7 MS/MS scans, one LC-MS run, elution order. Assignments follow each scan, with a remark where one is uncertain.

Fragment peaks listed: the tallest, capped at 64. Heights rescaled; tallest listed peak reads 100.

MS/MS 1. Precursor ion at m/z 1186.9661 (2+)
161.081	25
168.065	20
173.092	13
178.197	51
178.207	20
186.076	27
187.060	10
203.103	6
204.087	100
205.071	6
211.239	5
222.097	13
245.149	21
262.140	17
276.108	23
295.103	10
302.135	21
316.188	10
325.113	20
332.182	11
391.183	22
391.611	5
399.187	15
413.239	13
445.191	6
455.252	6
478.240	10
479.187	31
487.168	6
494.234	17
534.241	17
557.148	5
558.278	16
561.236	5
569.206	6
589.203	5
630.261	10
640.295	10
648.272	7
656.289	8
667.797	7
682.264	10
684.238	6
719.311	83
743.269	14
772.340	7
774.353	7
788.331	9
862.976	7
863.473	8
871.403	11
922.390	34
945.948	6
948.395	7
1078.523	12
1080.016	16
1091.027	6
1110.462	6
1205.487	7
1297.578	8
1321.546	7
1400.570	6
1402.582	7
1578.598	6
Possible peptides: no confident match

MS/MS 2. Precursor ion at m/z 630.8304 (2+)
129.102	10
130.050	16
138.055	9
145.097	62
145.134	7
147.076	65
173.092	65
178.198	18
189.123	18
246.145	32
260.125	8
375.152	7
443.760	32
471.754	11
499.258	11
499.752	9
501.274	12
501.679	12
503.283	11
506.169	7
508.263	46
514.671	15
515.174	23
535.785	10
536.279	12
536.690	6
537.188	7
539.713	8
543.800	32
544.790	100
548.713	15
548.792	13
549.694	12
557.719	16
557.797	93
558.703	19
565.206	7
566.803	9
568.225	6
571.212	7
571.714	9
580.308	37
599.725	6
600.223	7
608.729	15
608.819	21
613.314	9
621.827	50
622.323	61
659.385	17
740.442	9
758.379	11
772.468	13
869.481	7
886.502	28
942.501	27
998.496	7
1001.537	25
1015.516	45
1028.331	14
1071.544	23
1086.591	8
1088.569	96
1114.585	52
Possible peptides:
* TASDNLRKEVQ [0.99]
Fragment assignments: y(1)-NH3 130.050 | a(2) 145.097 | y(1) 147.076 | b(2) 173.092 | y(2) 246.145 | b(3) 260.125 | b(4) 375.152 | y(7) 2+ 443.760 | b(9)-H2O 2+ 499.258 | b(9)-NH3 2+ 499.752 | y(8) 2+ 501.274 | y(4) 503.283 | b(9) 2+ 508.263 | y(9)-H2O 2+ 535.785 | y(9)-NH3 2+ 536.279 | y(9) 2+ 544.790 | b(10)-H2O 2+ 548.792 | b(10) 2+ 557.797 | y(10) 2+ 580.308 | p-H2O 2+ 621.827 | p-NH3 2+ 622.323 | y(5) 659.385 | b(7) 758.379 | y(6) 772.468 | y(7)-NH3 869.481 | b(9)-NH3 998.496 | y(8) 1001.537 | b(9) 1015.516 | y(9)-NH3 1071.544 | a(10) 1086.591 | y(9) 1088.569 | b(10) 1114.585

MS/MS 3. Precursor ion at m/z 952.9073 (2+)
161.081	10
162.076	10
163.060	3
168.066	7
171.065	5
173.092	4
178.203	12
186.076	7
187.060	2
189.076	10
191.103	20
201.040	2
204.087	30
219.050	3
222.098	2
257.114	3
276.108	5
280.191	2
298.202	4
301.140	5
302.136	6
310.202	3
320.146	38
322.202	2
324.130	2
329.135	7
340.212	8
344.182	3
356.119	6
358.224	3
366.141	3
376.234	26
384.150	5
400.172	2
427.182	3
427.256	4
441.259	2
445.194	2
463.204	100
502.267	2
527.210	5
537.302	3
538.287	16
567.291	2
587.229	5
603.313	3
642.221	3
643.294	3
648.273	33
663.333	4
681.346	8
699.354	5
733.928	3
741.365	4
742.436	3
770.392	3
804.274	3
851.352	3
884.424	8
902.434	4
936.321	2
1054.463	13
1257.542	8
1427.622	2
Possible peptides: not identified

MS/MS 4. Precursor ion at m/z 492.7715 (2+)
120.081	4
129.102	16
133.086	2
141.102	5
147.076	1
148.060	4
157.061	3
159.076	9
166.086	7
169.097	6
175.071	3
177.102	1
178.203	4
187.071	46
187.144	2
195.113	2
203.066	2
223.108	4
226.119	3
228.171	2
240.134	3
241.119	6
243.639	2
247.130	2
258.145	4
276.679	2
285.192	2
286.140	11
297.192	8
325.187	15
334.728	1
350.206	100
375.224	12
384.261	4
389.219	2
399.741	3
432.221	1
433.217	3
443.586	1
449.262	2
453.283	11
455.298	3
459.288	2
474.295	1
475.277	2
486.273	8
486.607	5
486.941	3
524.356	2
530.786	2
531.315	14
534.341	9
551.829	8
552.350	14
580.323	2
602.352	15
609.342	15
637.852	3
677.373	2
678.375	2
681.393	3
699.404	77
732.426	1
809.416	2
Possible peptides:
* DAVPAGVKVE [0.99]
Fragment assignments: PA-CO internal 141.102 | y(1) 148.060 | a(2) 159.076 | PA internal 169.097 | b(2) 187.071 | PAG internal 226.119 | VK internal 228.171 | y(2) 247.130 | a(3) 258.145 | GVK internal 285.192 | b(3) 286.140 | VPAG internal 325.187 | y(7) 2+ 350.206 | y(3) 375.224 | GVKV internal 384.261 | y(8) 2+ 399.741 | PAGVK internal 453.283 | y(4) 474.295 | y(5) 531.315 | PAGVKV internal 552.350 | y(6) 602.352 | y(7)-H2O 681.393 | y(7) 699.404

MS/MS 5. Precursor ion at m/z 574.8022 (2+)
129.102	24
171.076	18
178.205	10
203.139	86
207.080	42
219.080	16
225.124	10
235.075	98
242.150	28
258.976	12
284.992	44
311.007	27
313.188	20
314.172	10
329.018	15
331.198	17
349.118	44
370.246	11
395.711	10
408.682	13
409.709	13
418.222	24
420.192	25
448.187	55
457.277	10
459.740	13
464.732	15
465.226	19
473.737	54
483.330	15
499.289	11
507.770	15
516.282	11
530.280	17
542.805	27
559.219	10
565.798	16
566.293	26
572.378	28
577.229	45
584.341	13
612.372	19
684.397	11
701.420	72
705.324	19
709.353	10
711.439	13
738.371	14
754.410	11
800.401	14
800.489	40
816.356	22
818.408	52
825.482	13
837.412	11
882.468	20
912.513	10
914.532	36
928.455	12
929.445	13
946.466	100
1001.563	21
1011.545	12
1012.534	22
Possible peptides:
* M[Oxidation]SNVEKIQLA [0.99]
Fragment assignments: b(2)-CH4SO 171.076 | y(2) 203.139 | a(2) 207.080 | b(2) 235.075 | IQ internal 242.150 | y(3)-H2O 313.188 | y(3)-NH3 314.172 | y(3) 331.198 | b(3) 349.118 | KIQ internal 370.246 | b(7) 2+ 409.709 | a(4) 420.192 | b(4) 448.187 | b(8)-H2O 2+ 464.732 | b(8)-NH3 2+ 465.226 | b(8) 2+ 473.737 | KIQL internal 483.330 | EKIQ internal 499.289 | b(9) 2+ 530.280 | p-CH4SO 2+ 542.805 | b(5)-H2O 559.219 | p-H2O 2+ 565.798 | p-NH3 2+ 566.293 | y(5) 572.378 | b(5) 577.229 | y(6)-NH3 684.397 | y(6) 701.420 | b(6) 705.324 | b(7)-CH4SO 754.410 | b(7)-H2O 800.401 | y(7) 800.489 | b(7) 818.408 | b(8)-CH4SO 882.468 | y(8) 914.532 | b(8)-H2O 928.455 | b(8)-NH3 929.445 | b(8) 946.466 | y(9) 1001.563

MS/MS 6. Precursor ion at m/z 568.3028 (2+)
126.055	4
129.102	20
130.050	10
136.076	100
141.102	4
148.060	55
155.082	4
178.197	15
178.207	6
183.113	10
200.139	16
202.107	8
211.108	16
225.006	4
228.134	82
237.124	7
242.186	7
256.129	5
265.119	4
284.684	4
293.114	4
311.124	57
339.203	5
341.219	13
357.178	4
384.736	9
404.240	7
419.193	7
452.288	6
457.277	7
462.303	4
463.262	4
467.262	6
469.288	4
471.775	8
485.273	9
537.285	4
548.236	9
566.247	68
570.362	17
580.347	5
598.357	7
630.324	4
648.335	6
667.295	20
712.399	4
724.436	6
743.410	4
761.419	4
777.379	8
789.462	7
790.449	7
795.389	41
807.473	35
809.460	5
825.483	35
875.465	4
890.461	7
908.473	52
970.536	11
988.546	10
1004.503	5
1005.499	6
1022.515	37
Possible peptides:
* INLKTPGTYE [0.99]
Fragment assignments: y(1)-H2O 130.050 | imm(Y) 136.076 | y(1) 148.060 | PG internal 155.082 | a(2) 200.139 | b(2)-NH3 211.108 | b(2) 228.134 | TY-CO internal 237.124 | LK internal 242.186 | TPG internal 256.129 | TY internal 265.119 | y(2)-H2O 293.114 | y(2) 311.124 | b(3) 341.219 | TPGT internal 357.178 | b(8)-H2O 2+ 404.240 | PGTY internal 419.193 | b(4)-NH3 452.288 | NLKT internal 457.277 | y(5)-H2O 548.236 | y(5) 566.247 | b(5) 570.362 | y(6) 667.295 | b(7) 724.436 | y(7)-H2O 777.379 | y(7) 795.389 | b(8)-H2O 807.473 | b(8) 825.483 | y(8)-H2O 890.461 | y(8) 908.473 | b(9)-H2O 970.536 | b(9) 988.546 | y(9)-H2O 1004.503 | y(9) 1022.515

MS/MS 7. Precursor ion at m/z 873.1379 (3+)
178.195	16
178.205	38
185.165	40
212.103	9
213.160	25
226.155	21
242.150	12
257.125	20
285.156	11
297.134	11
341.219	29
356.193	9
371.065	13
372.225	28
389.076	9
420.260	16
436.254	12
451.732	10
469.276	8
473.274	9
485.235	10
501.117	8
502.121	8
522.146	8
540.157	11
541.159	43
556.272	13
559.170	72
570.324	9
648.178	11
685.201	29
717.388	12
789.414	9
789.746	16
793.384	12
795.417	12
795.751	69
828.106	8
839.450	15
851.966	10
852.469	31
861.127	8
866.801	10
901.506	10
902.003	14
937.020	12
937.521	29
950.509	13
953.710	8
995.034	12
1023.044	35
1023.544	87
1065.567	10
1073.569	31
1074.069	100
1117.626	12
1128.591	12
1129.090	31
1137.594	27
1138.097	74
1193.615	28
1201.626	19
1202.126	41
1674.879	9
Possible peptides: no confident match
A peptide near this m/z would explain some peaks: VLQQTGDAVANVFNRAKETVTPKQ, charge 3, m/z 872.14; its peaks: b(2) 213.160 | b(3) 341.219 | y(3) 372.225 | b(4) 469.276 | y(4) 473.274 | b(5) 570.324

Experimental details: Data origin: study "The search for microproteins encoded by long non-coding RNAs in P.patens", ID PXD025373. The sample is from Physcomitrium patens. Conditions of this sample: material: gametophore; extract: endogenous peptides. Protease treatment was omitted before the peptides were measured. MS/MS on Q Exactive HF, fragmentation by HCD.